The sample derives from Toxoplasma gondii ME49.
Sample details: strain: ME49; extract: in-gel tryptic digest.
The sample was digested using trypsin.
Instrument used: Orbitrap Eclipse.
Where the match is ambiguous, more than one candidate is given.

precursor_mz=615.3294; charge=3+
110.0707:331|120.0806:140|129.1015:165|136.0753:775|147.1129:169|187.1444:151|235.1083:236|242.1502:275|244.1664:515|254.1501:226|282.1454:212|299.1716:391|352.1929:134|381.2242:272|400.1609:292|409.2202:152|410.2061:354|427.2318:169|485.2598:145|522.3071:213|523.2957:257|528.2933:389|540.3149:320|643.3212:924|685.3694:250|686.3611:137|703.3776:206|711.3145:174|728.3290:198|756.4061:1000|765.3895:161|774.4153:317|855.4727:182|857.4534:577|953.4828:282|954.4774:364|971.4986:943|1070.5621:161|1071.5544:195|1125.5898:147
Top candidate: QGIQIYAVNTIDFHPK
Posterior probability: 99%
Modifications: none
Chemical formula: C85H130N22O24
Calculated mass: 1842.9628 Da
Precursor error: +1.9 ppm
Bond coverage: 13 of 15
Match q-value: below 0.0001
Source protein: mRNA export protein (TGME49_272350, A0A125YTD6)
Residues: 270-285
Precursor neutral mass: 1842.966 Da
Matched peaks:
110.0707:331 H immonium|120.0806:140 F immonium|129.1015:165 y(1)-H2O|136.0753:775 Y immonium|147.1129:169 y(1)|187.1444:151 unassigned|235.1083:236 int(YA)|242.1502:275 int(IQ)|244.1664:515 y(2)|254.1501:226 unassigned|282.1454:212 b(3)-NH3|299.1716:391 b(3)|352.1929:134 unassigned|381.2242:272 y(3)|400.1609:292 int(DFH)|409.2202:152 b(4)-H2O|410.2061:354 b(4)-NH3|427.2318:169 b(4)|485.2598:145 unassigned|522.3071:213 b(5)-H2O|523.2957:257 unassigned|528.2933:389 y(4)|540.3149:320 b(5)|643.3212:924 y(5)|685.3694:250 b(6)-H2O|686.3611:137 unassigned|703.3776:206 b(6)|711.3145:174 unassigned|728.3290:198 unassigned|756.4061:1000 y(6)|765.3895:161 unassigned|774.4153:317 b(7)|855.4727:182 b(8)-H2O|857.4534:577 y(7)|953.4828:282 y(8)-H2O|954.4774:364 y(8)-NH3|971.4986:943 y(8)|1070.5621:161 y(9)|1071.5544:195 b(10)-NH3|1125.5898:147 unassigned